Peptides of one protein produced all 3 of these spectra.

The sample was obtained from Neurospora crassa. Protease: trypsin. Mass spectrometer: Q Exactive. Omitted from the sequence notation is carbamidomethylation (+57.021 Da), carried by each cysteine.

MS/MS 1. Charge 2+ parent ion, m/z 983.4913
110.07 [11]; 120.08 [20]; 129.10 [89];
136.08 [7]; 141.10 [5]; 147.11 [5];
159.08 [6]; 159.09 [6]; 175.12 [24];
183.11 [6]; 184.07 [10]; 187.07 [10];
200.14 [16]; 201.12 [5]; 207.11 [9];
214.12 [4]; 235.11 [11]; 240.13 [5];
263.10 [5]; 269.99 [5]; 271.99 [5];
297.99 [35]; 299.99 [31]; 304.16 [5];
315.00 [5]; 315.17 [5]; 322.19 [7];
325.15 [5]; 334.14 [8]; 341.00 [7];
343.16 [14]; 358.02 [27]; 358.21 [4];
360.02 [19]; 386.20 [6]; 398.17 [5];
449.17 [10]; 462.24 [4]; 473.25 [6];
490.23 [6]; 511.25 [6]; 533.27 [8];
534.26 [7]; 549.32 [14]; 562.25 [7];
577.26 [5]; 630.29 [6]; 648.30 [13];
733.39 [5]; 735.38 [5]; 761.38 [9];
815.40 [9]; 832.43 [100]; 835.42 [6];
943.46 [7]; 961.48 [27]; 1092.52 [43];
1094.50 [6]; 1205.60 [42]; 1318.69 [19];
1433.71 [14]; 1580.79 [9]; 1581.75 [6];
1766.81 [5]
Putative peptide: AKGEFDILMEPGENIFR (prob. 99%)
Fragment annotation: 120.08: immonium F, 159.08: internal GE-CO, 175.12: y1, 183.11: b2-NH3, 187.07: internal GE, 200.14: b2, 235.11: internal FD-CO, 240.13: b3-NH3, 263.10: internal FD, 315.17: internal KGE, 322.19: y2, 334.14: internal GEF, 358.21: a4, 386.20: b4, 398.17: internal PGEN, 449.17: internal GEFD, 511.25: internal PGENI, 533.27: b5, 549.32: y4, 630.29: b6-H2O, 648.30: b6, 733.39: a7, 735.38: y6, 761.38: b7, 815.40: y7-NH3, 832.43: y7, 943.46: y8-H2O, 961.48: y8, 1092.52: y9, 1205.60: y10, 1318.69: y11, 1433.71: y12, 1580.79: y13, 1766.81: y15

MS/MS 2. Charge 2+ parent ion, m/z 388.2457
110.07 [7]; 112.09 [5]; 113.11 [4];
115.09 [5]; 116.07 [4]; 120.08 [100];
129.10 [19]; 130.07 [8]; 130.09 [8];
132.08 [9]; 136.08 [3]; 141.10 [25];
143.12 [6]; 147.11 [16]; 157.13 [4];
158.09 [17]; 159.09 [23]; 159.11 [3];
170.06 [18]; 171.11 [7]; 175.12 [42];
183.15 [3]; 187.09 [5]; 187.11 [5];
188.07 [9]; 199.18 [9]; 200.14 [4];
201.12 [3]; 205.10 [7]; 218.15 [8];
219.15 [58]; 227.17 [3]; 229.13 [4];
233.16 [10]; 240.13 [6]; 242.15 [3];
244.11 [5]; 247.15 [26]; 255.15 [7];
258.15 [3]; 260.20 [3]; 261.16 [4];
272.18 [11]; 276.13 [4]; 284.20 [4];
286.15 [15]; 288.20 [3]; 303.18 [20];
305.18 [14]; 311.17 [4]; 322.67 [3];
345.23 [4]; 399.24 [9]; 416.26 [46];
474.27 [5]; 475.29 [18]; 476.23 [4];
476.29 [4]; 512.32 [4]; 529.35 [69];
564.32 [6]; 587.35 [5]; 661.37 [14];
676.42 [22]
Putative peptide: VFILGAR (prob. 99%)
Fragment annotation: 112.09: immonium R-NH3, 120.08: immonium F, 143.12: internal LG-CO, 158.09: y1-NH3, 171.11: internal LG, 175.12: y1, 219.15: a2, 229.13: b2-H2O, 233.16: internal FI-CO, 242.15: internal LGA, 247.15: b2, 261.16: internal FI, 284.20: internal ILG, 286.15: y3-NH3, 303.18: y3, 399.24: y4-NH3, 416.26: y4, 512.32: b5-H2O, 529.35: y5, 676.42: y6

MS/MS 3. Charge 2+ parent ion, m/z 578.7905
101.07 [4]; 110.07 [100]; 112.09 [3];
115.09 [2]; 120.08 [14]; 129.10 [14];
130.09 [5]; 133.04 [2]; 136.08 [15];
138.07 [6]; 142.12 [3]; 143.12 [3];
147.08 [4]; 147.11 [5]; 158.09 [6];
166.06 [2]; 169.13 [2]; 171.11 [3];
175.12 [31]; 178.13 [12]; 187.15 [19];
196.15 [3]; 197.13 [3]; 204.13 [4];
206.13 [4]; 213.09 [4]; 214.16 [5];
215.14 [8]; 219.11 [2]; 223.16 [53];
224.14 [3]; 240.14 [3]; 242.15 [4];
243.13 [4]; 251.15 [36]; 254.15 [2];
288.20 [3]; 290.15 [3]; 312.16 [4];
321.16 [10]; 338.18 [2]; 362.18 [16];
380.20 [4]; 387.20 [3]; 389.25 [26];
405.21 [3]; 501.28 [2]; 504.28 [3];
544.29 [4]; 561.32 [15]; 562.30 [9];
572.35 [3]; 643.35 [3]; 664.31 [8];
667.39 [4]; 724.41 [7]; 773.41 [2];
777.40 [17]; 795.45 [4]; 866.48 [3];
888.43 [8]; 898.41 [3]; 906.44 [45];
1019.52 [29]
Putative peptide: HLEICDTLR (prob. 99%)
Fragment annotation: 110.07: immonium H, 112.09: immonium R-NH3, 133.04: immonium C(cam), 158.09: y1-NH3, 175.12: y1, 187.15: internal TL-CO, 197.13: internal TL-H2O, 215.14: internal TL, 223.16: a2, 243.13: internal LE, 251.15: b2, 288.20: y2, 362.18: b3-H2O, 380.20: b3, 389.25: y3, 504.28: y4, 664.31: y5, 777.40: y6, 888.43: y7-H2O, 906.44: y7, 1019.52: y8

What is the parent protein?
mRNA processing protein (NCU00395, Q7RYR5).

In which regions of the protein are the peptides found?
HLEICDTLR (196-204), VFILGAR (324-330), AKGEFDILMEPGENIFR (471-487).

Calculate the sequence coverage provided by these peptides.
That is 33 of 527 residues, so 6%.